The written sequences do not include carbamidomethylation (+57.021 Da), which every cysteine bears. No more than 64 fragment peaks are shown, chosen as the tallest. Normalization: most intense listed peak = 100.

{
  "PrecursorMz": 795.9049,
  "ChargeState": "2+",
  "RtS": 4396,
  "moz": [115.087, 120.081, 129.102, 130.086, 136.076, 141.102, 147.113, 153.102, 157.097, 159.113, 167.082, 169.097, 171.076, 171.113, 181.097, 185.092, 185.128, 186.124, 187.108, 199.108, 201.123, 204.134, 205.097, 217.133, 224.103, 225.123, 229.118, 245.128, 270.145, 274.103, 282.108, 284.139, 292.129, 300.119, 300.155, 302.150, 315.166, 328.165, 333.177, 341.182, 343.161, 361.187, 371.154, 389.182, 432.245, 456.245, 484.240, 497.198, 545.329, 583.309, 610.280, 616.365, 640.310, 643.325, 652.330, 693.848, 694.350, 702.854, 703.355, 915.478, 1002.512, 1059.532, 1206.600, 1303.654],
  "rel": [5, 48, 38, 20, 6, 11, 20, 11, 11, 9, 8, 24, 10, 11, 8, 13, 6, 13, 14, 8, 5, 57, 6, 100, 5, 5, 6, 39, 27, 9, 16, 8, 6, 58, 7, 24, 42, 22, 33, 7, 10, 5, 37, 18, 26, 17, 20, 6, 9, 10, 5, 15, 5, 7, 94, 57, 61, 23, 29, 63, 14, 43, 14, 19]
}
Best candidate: VSTPFGSPSDALVEGK (confidence 99%)
PTMs: none | Molecular formula: C70H111N17O25 | Precursor mass error: +1.0 ppm | Bonds covered: 12 of 15 | Protein match: S-methyl-5'-thioadenosine phosphorylase (Bm1716, A0A0K0J2R9)
Labelled peaks:
ion	m/z
Imm-F	120.081
y1-H2O	129.102
y1-NH3	130.086
y1	147.113
int SP-CO	157.097
a2	159.113
int SP-H2O	167.082
b2-H2O	169.097
int TP-CO	171.113
int TP-H2O	181.097
int SP	185.092
int AL	185.128
y2-H2O	186.124
b2	187.108
int TP	199.108
int VE-CO	201.123
y2	204.134
int FG	205.097
int PF-CO	217.133
int VE	229.118
int PF	245.128
b3-H2O	270.145
int SDA	274.103
int PSD-H2O	282.108
int FGS	292.129
int PSD	300.119
int DAL	300.155
int PFG	302.150
y3-H2O	315.166
y3	333.177
int PSDA	371.154
int PFGS	389.182
y4	432.245
int PSDAL	484.240
y5	545.329
int PSDALV	583.309
y6	616.365
y13-H2O^2+	643.325
y13^2+	652.330
y14-H2O^2+	693.848
y14-H2O^2+ isotope	694.350
y14^2+	702.854
y14^2+ isotope	703.355
y9	915.478
y10	1002.512
y11	1059.532
y12	1206.600
y13	1303.654

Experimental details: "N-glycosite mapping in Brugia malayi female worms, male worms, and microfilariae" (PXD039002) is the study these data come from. The sample is from Brugia malayi. Protein cleavage by trypsin. Spectra from Q Exactive, fragmentation method HCD.